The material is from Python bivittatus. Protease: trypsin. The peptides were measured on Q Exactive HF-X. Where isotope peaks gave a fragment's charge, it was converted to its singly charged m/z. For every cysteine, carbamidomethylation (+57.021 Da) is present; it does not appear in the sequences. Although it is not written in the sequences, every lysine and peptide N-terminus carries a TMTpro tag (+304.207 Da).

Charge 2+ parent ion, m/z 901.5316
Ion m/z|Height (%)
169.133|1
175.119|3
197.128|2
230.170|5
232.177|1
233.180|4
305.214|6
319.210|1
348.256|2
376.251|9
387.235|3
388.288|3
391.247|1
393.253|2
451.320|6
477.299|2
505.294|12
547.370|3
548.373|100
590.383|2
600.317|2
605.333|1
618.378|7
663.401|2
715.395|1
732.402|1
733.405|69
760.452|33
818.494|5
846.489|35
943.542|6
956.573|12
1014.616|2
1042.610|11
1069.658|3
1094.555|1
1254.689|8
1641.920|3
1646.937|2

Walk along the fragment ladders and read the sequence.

The precursor at m/z 901.5316, charge 2+, has a neutral mass of 1801.049 Da.

y ladder, starting at 19.018 for water plus a proton, read from the C-terminus:
y1 451.320: +432.302 = K(+304.21)
y2 548.373: +97.053 = P
y3 663.401: +115.028 = D
y4 760.452: +97.051 = P
y6 956.573: +196.121 = a gap consistent with P + V
y7 1069.658: +113.085 = L/I
What remains between the final y ion and the whole peptide (MH+)? 732.40 = residues left unassigned

b ladder as read from the N-terminus, with a proton (1.007) as the base:
b1 376.251: +375.244 = A with the terminal +304.21
b2 505.294: +129.043 = E
b3 618.378: +113.084 = L/I
b4 733.405: +115.027 = D
b5 846.489: +113.084 = L/I
b6 943.542: +97.053 = P
b7 1042.610: +99.068 = V
b9 1254.689: +212.079 = a gap consistent with D + P
Mass difference, last b ion to MH+ minus H2O: 529.36 = a gap consistent with K(+304.21) + P

Calculated mass 1801.048 Da; matched peptide AELDIPVPDPK. The mass differences alone cannot distinguish L from I.

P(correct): 0.99
Fragment annotation:
* 169.133 = int PV-CO
* 197.128 = int PV
* 305.214 = cleaved tag
* 348.256 = a1
* 376.251 = b1
* 451.320 = y1
* 477.299 = a2
* 505.294 = b2
* 548.373 = y2
* 590.383 = a3
* 618.378 = b3
* 663.401 = y3
* 715.395 = b4-H2O
* 733.405 = b4
* 760.452 = y4
* 818.494 = a5
* 846.489 = b5
* 943.542 = b6
* 956.573 = y6
* 1014.616 = a7
* 1042.610 = b7
* 1069.658 = y7
* 1254.689 = b9